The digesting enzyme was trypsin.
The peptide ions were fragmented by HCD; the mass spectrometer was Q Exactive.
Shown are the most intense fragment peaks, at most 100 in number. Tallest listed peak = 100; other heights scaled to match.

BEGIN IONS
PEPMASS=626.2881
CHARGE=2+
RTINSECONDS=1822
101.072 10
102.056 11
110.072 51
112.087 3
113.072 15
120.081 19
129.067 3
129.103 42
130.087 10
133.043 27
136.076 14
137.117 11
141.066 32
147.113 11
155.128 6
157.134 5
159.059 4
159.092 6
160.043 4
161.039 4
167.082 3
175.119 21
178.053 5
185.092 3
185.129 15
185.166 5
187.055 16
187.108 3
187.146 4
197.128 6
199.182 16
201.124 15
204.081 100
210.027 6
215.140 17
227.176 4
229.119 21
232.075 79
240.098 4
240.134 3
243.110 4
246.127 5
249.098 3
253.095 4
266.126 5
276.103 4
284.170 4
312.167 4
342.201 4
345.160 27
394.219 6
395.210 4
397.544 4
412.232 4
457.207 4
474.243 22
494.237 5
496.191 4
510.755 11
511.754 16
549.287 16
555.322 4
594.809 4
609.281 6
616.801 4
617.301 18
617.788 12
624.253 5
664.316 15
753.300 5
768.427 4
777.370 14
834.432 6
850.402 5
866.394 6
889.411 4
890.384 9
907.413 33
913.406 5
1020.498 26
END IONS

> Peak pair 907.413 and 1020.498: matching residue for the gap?
A difference of 113.085 is observed; it matches leucine or isoleucine (L/I), residue mass 113.084.

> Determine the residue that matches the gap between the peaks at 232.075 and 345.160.
The interval measures 113.085 and matches leucine or isoleucine (L/I), residue mass 113.084.

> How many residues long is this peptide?
10 residues.

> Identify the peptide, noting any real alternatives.
C[+57.0215]ALGWDHQEK[+8.0142]
Assignment confidence: near certain, 99%

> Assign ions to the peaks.
  101.072 immonium Q
  102.056 immonium E
  110.072 immonium H
  133.043 a1
  137.117 y1-H2O
  155.128 y1
  157.134 int(AL-CO)
  159.092 immonium W
  185.129 int(AL)
  204.081 a2
  232.075 b2
  253.095 int(DH)
  266.126 int(HQ)
  284.170 y2
  345.160 b3
  394.219 y3-H2O
  412.232 y3
  496.191 int(GWDH)
  510.755 y8^2
  549.287 y4
  664.316 y5
  850.402 y6
  889.411 y7-H2O
  890.384 y7-NH3
  907.413 y7
  1020.498 y8

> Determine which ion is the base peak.
The ion observed at m/z 204.081 is a2. It represents the first 2 residues (CA), charge 1+, minus CO.

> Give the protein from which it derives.
Src substrate cortactin (CTTN, Q14247, Homo sapiens), residues 246 to 255.

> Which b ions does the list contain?
b2 and b3.